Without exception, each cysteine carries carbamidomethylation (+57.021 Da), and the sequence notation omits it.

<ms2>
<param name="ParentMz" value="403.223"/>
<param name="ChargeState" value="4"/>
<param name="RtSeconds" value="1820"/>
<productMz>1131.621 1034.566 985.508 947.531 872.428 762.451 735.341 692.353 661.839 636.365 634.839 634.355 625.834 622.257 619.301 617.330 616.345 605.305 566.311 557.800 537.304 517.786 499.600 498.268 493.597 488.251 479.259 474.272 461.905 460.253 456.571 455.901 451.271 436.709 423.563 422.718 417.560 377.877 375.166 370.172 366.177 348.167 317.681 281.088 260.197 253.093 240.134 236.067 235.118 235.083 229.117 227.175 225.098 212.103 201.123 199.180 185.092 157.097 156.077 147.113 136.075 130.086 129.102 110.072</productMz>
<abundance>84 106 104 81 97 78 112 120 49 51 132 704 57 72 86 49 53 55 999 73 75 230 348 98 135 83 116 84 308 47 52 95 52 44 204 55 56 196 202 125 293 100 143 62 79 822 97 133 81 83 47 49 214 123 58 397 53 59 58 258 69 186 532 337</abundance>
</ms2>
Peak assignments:
147.113,y(1)
260.197,y(2)
537.304,y(4)
634.355,y(5)
317.681,y(5) 2+
762.451,y(6)
947.531,y(8)
474.272,y(8) 2+
1034.566,y(9)
517.786,y(9) 2+
1131.621,y(10)
566.311,y(10) 2+
377.877,y(10) 3+
634.839,y(11) 2+
423.563,y(11) 3+
692.353,y(12) 2+
461.905,y(12) 3+
499.600,y(13) 3+
227.175,b(2)
479.259,b(4)
240.134,b(4) 2+
129.102,y(1)-H2O
130.086,y(1)-NH3
617.330,y(5)-NH3
557.800,y(10)-NH3 2+
625.834,y(11)-H2O 2+
199.180,a(2)
157.097,int(PS-CO)
185.092,int(PS)
201.123,int(ID-CO)
212.103,int(PN)
225.098,int(DH-CO)
229.117,int(ID)
235.118,int(HP)
253.093,int(DH)
366.177,int(IDH)
370.172,int(PSGQ)
375.166,int(PNY)
488.251,int(PNYI)
498.268,int(PSGQK)
110.072,imm(H)
136.075,imm(Y)
Rank 1: LIDHPSGQKPNYIK (0.99)
Elemental formula: C73H116N20O21; Intensity explained: 84%; Cleavages seen: 11 of 13; Protein match: Protein SEC13 homolog (SEC13, P55735); Location: 167-180; Species: Homo sapiens; Observed mass: 1608.863 Da; Order not shown by the fragments: G7-Q8, N11-Y12

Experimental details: Organism of origin: Homo sapiens. The fragments were produced by HCD.